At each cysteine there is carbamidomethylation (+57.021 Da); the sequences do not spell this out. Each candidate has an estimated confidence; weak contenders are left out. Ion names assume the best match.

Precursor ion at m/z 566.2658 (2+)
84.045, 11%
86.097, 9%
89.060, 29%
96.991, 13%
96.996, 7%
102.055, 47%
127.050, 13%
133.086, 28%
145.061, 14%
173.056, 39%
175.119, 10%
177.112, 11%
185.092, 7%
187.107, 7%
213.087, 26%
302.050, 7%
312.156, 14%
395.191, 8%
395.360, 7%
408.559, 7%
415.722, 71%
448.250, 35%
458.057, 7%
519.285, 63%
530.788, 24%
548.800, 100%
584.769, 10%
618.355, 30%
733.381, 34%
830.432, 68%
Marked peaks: 175.119 (y1) | 448.250 (y4) | 519.285 (y5) | 618.355 (y6) | 733.381 (y7) | 830.432 (y8) | 415.722 (y8^2+) | 173.056 (b2) | 145.061 (a2) | 185.092 (internal PD-CO) | 187.107 (internal SV) | 213.087 (internal PD) | 312.156 (internal PDV) | 84.045 (imm. E-H2O) | 102.055 (imm. E)
Candidate sequences:
1. GDEPDVASVSR (confidence 99%)
Molecular formula: C45H74N14O20
Calculated mass: 1130.5204 Da
Cleavages seen: 7 of 10
From protein: Elongation factor-like GTPase 1 (Efl1, Q8C0D5)
Neutral mass: 1130.517 Da
Order not fixed by the main ion series: G1-D2, S8-S10

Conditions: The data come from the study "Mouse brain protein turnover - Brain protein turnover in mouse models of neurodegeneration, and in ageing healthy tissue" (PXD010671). Species: Mus musculus. Recorded for this sample: medium: heavy lysine (13C6-lysine) diet. Protein cleavage by trypsin. The mass spectrometer used was Q Exactive, with HCD as the fragmentation method.